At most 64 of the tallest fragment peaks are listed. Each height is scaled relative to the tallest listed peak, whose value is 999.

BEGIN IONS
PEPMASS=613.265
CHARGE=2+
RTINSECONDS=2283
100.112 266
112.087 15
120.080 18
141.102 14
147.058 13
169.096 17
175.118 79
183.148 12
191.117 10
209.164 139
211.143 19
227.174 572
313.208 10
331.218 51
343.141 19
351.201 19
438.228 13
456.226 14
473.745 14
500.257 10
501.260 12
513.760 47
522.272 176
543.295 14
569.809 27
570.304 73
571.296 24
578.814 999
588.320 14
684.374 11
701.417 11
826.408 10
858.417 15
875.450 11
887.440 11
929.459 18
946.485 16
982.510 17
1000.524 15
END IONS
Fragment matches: -
Candidate: unassigned

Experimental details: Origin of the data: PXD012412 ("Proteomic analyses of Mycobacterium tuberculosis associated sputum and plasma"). Organisms in this study: Mycobacterium tuberculosis and Homo sapiens. Recorded for this sample: extract: FASP tryptic digest. Protease used: trypsin. Precursors were fragmented using HCD; instrument: Q Exactive.